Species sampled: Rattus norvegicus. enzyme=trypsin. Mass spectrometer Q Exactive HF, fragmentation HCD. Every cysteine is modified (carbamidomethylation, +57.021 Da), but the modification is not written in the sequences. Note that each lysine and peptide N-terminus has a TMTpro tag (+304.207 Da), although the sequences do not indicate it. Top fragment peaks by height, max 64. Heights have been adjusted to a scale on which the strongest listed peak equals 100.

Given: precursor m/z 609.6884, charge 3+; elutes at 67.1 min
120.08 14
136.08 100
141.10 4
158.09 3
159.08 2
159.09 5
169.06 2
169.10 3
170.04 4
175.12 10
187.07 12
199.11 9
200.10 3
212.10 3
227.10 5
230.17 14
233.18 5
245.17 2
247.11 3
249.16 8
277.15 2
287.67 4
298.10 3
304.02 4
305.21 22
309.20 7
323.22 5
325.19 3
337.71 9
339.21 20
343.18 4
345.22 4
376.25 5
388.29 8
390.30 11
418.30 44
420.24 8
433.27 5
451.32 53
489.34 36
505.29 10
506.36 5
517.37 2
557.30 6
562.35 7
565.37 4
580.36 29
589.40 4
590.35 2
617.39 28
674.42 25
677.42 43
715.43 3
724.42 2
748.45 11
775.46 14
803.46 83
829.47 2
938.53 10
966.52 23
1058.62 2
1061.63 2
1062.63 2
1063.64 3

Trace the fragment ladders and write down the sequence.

Converting the precursor at m/z 609.6884 (3+) to neutral mass gives 1826.043 Da.

y series, read from the C-terminus, starting from water plus a proton (19.018):
y1 451.32: +432.30 = K(+304.21)
y2 580.36: +129.04 = E
y3 677.42: +97.06 = P
y4 748.45: +71.03 = A
Spacing between the final y ion and MH+: 1078.60 = a gap (residues unknown)

Start at 1.007 (a proton) and follow the b series from the N-terminus:
b1 418.30: +417.29 = L/I with the terminal +304.21
b2 489.34: +71.04 = A
b3 617.39: +128.05 = Q
b4 674.42: +57.03 = G
b5 803.46: +129.04 = E
b6 966.52: +163.06 = Y

Joining the ladders at b 966.52 and y 748.45: 113.09 = L/I

Matched to LAQGEYIAPEK, 1826.043 Da calc. The mass differences alone cannot distinguish L from I.

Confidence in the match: 99%
Identified fragments:
m/z 451.32: y1
m/z 580.36: y2
m/z 677.42: y3
m/z 339.21: y3(2+)
m/z 748.45: y4
m/z 418.30: b1
m/z 489.34: b2
m/z 617.39: b3
m/z 674.42: b4
m/z 803.46: b5
m/z 966.52: b6
m/z 562.35: y2-H2O
m/z 390.30: a1
m/z 589.40: a3
m/z 775.46: a5
m/z 938.53: a6
m/z 141.10: int AP-CO
m/z 159.08: int GE-CO
m/z 169.06: int GE-H2O
m/z 169.10: int AP
m/z 187.07: int GE
m/z 199.11: int PE-CO
m/z 200.10: int AQ
m/z 227.10: int PE
m/z 249.16: int YI-CO
m/z 277.15: int YI
m/z 136.08: imm(Y)
m/z 305.21: whole tag